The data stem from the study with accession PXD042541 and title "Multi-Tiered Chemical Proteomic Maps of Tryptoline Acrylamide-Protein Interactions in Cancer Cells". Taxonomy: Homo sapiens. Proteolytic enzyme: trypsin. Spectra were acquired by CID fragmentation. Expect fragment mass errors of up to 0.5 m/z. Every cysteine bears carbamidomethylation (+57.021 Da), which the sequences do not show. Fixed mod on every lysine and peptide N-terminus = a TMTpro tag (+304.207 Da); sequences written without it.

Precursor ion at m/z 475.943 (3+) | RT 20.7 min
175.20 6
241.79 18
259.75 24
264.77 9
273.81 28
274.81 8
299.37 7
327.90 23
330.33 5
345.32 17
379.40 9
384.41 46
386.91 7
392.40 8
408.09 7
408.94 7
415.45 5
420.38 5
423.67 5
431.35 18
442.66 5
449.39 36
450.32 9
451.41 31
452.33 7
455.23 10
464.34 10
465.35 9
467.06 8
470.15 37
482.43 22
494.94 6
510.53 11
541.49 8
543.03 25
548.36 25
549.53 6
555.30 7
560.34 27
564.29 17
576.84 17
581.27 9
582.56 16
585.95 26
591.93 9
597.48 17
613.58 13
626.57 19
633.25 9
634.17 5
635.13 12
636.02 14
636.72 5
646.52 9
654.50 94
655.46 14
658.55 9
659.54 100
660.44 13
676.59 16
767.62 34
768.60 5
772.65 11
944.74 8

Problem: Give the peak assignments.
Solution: 175.20: y1, 345.32: y3, 482.43: y4, 241.79: y4²⁺, 597.48: y5, 299.37: y5²⁺, 654.50: y6, 327.90: y6²⁺, 767.62: y7, 384.41: y7²⁺, 449.39: b2, 659.54: b4, 772.65: b5, 386.91: b5²⁺, 415.45: b6²⁺, 944.74: b7, 541.49: b8²⁺, 576.84: b9²⁺, 626.57: b10²⁺, 431.35: b2-H2O, 470.15: prec-H2O³⁺, 450.32: b2 M+1, 655.46: y6 M+1, 660.44: b4 M+1, 768.60: y7 M+1

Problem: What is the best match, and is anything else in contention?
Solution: GSPLLGDHAVR
Probability: 99%

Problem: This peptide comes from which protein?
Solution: Protein FAM117A (FAM117A, Q9C073), residues 177 to 187.